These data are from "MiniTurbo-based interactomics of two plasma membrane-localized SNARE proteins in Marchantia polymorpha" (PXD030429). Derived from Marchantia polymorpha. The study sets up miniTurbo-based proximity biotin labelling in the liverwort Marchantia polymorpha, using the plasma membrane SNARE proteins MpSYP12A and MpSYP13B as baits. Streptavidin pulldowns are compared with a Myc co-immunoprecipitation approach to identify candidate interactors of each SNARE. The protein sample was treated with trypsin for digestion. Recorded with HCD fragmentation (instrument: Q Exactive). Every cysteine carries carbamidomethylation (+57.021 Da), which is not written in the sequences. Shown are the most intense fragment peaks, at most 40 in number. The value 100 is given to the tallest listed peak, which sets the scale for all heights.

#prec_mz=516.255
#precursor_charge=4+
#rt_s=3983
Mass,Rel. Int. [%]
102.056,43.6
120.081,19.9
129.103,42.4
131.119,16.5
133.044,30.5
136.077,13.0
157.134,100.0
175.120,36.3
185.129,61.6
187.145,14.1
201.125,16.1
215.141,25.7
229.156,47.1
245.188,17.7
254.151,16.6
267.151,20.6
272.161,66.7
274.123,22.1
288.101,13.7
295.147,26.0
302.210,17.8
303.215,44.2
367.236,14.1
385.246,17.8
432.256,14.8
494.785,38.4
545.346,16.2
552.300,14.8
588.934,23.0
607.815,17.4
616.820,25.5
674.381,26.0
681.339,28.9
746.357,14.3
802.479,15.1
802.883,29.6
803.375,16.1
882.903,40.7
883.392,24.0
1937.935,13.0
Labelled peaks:
ion	m/z
y1 +R	175.12
y2 +K	303.22
y3 +E	432.26
y4 +I	545.35
y5 +E	674.38
y6 +K	802.48
y7²⁺ +W	494.79
y8²⁺ +D	552.30
y9²⁺ +E	616.82
y10²⁺ +E	681.34
y12²⁺ +NE	802.88
y13²⁺ +C	882.90
y13³⁺	588.93
b2 +LA	185.13
y9-H2O²⁺	607.82
a2	157.13
internal-IC	274.12
Imm-E	102.06
Imm-C(cam)	133.04
Best candidate: LAICNEEEDWKEIEKR (high, 99%)
Molecular formula: C88H140N24O31S; Bond coverage: 13 of 15; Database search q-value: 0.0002; Source protein: NADH dehydrogenase [ubiquinone] 1 alpha subcomplex subunit 5 (AXG93_2024s1100, A0A176VJ67); Protein positions: 65-80; Protein's organism: Marchantia polymorpha; Residues whose order the peaks leave open: L1-A2, N5-E6